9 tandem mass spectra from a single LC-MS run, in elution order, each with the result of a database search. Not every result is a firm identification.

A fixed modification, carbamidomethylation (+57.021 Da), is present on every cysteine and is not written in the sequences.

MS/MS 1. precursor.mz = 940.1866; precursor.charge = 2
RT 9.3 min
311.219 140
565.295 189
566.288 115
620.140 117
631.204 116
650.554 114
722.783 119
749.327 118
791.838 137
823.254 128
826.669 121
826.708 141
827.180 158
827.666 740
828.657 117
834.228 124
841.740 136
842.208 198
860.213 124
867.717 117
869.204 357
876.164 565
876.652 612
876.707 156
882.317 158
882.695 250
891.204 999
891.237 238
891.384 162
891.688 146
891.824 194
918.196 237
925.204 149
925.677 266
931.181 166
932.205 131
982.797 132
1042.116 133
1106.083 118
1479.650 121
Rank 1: no reliable match

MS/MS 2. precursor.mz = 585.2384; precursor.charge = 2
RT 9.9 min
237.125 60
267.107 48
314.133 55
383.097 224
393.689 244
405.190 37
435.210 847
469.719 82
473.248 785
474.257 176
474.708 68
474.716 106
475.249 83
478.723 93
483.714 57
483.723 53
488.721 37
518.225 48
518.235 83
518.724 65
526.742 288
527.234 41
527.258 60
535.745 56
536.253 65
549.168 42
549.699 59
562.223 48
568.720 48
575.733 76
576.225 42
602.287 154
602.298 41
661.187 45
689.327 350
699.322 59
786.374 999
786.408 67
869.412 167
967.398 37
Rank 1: NST(+79.97)PSEPGSGR via the M+1 peak
P(correct): 90%
Matched intensity: 71%
Matched peaks: 786.374 y8, 435.210 y9-98^2+, 473.248 y5, 689.327 y7, 393.689 y8^2+, 383.097 b3, 869.412 y9-98, 602.287 y6, 478.723 y10-98^2+, 575.733 precursor-18^2+, 237.125 y5^2+, 535.745 precursor-98^2+, 314.133 internal-PSE, 549.168 b5-18, 576.225 precursor-17^2+, 967.398 y9

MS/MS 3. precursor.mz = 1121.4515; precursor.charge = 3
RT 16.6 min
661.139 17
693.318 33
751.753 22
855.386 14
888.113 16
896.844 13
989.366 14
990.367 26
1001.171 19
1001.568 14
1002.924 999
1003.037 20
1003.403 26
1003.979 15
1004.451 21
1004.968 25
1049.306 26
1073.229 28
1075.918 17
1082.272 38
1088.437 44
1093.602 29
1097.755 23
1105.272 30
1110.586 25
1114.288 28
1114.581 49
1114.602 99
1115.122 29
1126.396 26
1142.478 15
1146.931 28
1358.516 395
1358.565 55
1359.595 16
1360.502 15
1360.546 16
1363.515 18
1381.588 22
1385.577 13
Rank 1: no confident match

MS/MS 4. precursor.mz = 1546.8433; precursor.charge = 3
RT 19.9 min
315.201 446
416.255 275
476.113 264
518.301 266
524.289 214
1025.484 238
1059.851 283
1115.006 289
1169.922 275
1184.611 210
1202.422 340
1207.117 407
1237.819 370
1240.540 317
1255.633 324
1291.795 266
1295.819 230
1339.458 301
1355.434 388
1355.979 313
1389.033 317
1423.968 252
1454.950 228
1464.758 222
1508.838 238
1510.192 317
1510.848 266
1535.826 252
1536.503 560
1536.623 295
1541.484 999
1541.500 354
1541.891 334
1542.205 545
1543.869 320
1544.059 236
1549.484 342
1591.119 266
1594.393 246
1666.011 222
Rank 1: no reliable match

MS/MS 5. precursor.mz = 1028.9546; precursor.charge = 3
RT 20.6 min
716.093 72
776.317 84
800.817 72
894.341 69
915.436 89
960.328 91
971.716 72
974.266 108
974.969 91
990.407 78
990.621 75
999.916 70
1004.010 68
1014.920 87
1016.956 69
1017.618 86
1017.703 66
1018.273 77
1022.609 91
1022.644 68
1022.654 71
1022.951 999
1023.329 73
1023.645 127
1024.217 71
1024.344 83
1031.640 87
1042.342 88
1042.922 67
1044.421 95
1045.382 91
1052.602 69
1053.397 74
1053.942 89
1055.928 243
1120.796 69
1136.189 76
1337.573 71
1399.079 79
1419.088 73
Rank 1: no reliable match

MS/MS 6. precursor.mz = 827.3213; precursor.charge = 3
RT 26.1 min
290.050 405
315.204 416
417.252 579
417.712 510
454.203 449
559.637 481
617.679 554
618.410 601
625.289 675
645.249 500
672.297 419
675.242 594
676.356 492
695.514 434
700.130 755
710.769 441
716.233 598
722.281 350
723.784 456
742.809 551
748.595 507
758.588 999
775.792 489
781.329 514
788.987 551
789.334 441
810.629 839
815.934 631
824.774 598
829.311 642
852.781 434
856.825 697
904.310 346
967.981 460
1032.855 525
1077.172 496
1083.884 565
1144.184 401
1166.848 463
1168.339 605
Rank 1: unassigned

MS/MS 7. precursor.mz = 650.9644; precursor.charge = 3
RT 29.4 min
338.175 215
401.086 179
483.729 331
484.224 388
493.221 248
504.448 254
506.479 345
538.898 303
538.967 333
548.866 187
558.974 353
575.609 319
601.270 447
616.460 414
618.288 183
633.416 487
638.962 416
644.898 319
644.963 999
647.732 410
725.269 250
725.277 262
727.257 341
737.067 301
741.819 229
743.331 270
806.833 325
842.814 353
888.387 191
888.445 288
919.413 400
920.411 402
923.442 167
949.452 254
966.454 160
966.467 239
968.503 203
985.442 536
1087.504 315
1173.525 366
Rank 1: unidentified

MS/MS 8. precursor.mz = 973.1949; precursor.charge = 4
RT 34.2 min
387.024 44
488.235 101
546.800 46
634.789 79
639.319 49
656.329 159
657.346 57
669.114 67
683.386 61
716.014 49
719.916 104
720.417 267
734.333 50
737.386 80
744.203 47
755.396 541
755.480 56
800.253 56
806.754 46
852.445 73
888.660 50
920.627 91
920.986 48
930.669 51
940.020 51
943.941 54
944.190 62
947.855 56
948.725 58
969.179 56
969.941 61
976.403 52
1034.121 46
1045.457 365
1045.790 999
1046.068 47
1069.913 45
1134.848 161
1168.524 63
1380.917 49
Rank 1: unidentified

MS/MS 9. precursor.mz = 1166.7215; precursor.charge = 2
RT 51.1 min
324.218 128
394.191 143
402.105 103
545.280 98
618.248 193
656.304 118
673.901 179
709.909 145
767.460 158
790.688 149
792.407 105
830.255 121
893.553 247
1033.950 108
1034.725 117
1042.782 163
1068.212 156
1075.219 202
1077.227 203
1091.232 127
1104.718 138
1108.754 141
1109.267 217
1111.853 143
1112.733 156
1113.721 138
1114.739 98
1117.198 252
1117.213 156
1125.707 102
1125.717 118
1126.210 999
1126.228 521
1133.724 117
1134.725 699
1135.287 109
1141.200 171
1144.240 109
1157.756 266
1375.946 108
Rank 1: no peptide assigned

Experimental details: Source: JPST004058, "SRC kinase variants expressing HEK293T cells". Sample source (organism): Homo sapiens. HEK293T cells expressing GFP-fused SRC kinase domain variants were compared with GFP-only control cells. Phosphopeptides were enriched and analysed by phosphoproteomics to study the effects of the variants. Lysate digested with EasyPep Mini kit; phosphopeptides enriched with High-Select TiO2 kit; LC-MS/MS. Recorded for this sample: strain: HEK293T; material: cell lysate; extract: TiO2 phosphopeptide enrichment. Proteins were cut into peptides with trypsin.